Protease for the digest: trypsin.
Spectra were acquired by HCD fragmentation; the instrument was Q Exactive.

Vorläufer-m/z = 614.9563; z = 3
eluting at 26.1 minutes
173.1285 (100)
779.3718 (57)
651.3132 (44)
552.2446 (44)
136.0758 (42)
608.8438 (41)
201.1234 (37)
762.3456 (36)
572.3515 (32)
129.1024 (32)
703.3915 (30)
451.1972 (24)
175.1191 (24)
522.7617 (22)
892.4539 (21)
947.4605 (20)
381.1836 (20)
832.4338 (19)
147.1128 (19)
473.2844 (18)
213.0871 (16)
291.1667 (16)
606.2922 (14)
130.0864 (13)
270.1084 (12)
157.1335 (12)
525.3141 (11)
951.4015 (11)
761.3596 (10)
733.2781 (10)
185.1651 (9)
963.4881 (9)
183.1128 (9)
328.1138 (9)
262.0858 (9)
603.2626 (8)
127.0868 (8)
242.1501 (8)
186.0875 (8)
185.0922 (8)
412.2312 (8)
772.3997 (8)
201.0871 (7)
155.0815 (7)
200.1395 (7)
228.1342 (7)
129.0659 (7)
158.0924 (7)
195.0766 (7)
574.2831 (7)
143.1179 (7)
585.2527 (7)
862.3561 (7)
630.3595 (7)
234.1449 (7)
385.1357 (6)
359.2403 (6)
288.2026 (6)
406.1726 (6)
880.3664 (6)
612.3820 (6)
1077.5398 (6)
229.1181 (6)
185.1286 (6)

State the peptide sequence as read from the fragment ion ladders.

Precursor: m/z 614.9563; charge: 3+; neutral mass: 1841.847 Da.

y series | from C-terminus | start H2O + H+ (19.018):
y1 147.1128: +128.0950 = K
y2 234.1449: +87.0321 = S
y3 291.1667: +57.0218 = G
y4 451.1972: +160.0305 = C(+57.02)
y5 552.2446: +101.0474 = T
y6 651.3132: +99.0686 = V
y7 779.3718: +128.0586 = Q
y8 892.4539: +113.0821 = L/I
y9 963.4881: +71.0342 = A
y10 1077.5398: +114.0517 = N
Step from the final y ion to the whole peptide (MH+): 765.31 = an unresolved gap

From a start of one proton (1.007), the b ions read from the N-terminal end:
b2 201.1234: +200.1161 = perhaps L/I + S, or T + V (order unknown)
b? 603.2626: +402.1392 = an unresolved gap
b? 880.3664: +277.1038 = perhaps N + Y (order unknown)
b? 951.4015: +71.0351 = A

Given the precursor mass, the b ion at 603.2626 and the y ion at 1077.5398 break bonds that are 163.06 apart: Y

Sequence with mass gaps: (200.1161 Da)(402.1392 Da)YNALQVTC[Carbamidomethyl]GSK. Any L could be I.

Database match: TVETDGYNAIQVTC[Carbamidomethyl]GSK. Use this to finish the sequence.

Gap 200.1161 -> TV (200.116)
Gap 402.1392 -> ETDG (402.139)
Whole peptide: calculated 1841.847 Da, measured 1841.847.

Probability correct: 0.99
Labelled peaks: y1 at 147.1128, y2 at 234.1449, y3 at 291.1667, y4 at 451.1972, y5 at 552.2446, y6 at 651.3132, y7 at 779.3718, y8 at 892.4539, y9 at 963.4881, y10 at 1077.5398, b2 at 201.1234, b6 at 603.2626, b8 at 880.3664, b9 at 951.4015, y1-H2O at 129.1024, y1-NH3 at 130.0864, y7-H2O at 761.3596, y7-NH3 at 762.3456, y7-H2O 2+ at 381.1836, b2-H2O at 183.1128, b6-H2O at 585.2527, b8-H2O at 862.3561, a2 at 173.1285, internal-AI-CO at 157.1335, internal-NA-CO at 158.0924, internal-AI at 185.1286, internal-NA at 186.0875, internal-QV-CO at 200.1395, internal-QV at 228.1342, internal-VE at 229.1181, internal-IQ at 242.1501, internal-TC[Carbamidomethyl] at 262.0858, internal-GYNA at 406.1726, Y immonium at 136.0758